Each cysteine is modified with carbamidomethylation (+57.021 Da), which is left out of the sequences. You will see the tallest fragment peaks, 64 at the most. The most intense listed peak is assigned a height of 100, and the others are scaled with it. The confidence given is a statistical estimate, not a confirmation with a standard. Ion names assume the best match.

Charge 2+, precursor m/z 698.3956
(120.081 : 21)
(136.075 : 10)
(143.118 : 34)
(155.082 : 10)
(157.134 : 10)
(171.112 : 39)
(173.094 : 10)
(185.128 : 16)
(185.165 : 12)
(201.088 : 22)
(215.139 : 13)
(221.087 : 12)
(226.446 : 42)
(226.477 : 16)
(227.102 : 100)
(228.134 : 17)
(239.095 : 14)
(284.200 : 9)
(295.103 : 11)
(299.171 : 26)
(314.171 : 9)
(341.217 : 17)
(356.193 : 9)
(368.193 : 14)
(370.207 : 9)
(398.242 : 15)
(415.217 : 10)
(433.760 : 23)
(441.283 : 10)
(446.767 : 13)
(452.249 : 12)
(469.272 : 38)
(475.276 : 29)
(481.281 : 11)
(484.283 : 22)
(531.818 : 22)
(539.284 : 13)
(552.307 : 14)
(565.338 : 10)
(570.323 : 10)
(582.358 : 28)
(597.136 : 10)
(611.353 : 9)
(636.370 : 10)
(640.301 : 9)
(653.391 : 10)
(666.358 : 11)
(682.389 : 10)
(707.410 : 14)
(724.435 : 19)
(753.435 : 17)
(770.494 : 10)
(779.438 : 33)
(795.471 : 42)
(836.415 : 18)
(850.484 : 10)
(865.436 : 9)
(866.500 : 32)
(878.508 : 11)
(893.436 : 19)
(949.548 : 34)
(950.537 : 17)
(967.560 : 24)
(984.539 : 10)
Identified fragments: 143.118 (a2), 155.082 (int. AT-H2O), 157.134 (int. AI-CO), 171.112 (b2), 173.094 (int. AT), 185.128 (int. AI), 201.088 (int. AE), 215.139 (int. TL), 227.102 (y2-H2O), 228.134 (int. LN), 284.200 (b3), 299.171 (int. LNA), 314.171 (int. LAE), 370.207 (int. NAIA), 398.242 (b4), 415.217 (int. TLAE), 441.283 (a5), 452.249 (b5-NH3), 469.272 (b5), 565.338 (b6-NH3), 582.358 (b6), 636.370 (b7-NH3), 653.391 (b7), 707.410 (b8-NH3), 724.435 (b8), 795.471 (b9), 866.500 (b10), 949.548 (b11-H2O), 950.537 (b11-NH3), 967.560 (b11)
Candidate: AVLNAIAAAATLAEP, probability 99%
Mods: none
Calculated monoisotopic mass: 1394.7769 Da
Precursor mass error: -0.2 ppm
Cleavages seen: 10 of 14
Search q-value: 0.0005
Observed mass: 1394.777 Da

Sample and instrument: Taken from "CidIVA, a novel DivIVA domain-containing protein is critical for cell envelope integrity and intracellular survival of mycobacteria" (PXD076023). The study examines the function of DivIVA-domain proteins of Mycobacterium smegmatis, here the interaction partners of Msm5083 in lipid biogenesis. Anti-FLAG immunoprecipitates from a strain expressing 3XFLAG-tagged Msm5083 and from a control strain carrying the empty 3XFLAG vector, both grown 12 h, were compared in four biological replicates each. Sample conditions: organism: Mycobacterium smegmatis; material: cell lysate immunoprecipitate; treatment: anti-FLAG pull-down; time: 12 h growth. Enzyme used for proteolysis: trypsin. MS instrument: orbitrap | fragmentation: HCD.